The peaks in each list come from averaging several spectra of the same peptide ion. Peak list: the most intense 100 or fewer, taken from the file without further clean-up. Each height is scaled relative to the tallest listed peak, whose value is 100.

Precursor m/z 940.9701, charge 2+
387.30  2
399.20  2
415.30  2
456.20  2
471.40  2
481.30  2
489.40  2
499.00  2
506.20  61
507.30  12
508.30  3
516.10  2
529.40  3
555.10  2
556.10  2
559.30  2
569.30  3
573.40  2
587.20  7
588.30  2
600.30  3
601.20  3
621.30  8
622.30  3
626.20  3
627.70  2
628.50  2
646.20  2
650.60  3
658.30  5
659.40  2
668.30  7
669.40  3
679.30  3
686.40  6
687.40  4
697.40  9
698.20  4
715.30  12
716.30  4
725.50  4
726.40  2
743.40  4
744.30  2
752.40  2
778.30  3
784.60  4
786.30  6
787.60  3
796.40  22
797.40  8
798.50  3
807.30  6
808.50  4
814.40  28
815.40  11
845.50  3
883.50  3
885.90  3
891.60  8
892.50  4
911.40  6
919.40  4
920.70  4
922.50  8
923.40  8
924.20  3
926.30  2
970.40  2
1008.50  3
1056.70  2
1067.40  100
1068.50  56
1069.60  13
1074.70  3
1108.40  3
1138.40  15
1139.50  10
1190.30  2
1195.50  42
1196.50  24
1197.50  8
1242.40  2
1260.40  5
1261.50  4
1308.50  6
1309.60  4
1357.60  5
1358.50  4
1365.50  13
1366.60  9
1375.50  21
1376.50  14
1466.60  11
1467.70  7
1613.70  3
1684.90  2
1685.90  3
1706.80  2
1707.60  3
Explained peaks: 506.20: y4+, 621.30: y5+ +D, 807.30: y6+ +W, 970.40: y7+ +Y, 1067.40: y8+ +P, 1138.40: y9+ +A, 1195.50: y10+ +G, 1308.50: y11+ +L, 1365.50: y12+ +G, 1466.60: y13+ +T, 1613.70: y14+ +F, 516.10: b5+, 686.40: b7+ +GL, 743.40: b8+ +G, 814.40: b9+ +A, 911.40: b10+ +P, 1375.50: b13+ +YWD, 1706.80: b16+ +PYA, 668.30: b7-H2O+, 796.40: b9-H2O+, 1357.60: b13-H2O+, 658.30: a7+, 715.30: a8+, 507.30: y4+ isotope, 622.30: y5+ isotope, 669.40: b7-H2O+ isotope, 687.40: b7+ isotope, 744.30: b8+ isotope, 797.40: b9-H2O+ isotope, 815.40: b9+ isotope, 1068.50: y8+ isotope, 1139.50: y9+ isotope, 1196.50: y10+ isotope, 1309.60: y11+ isotope, 1358.50: b13-H2O+ isotope, 1366.60: y12+ isotope, 1376.50: b13+ isotope, 1467.70: y13+ isotope
Candidate: VPAFTGLGAPYWDPYAR (0.99)
Matched intensity: 72%
Order not shown by the fragments: V1-A3, P14-A16

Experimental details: The biological material was derived from Escherichia coli. Spectra were acquired by CID fragmentation. Fragment tolerance: 0.5 m/z.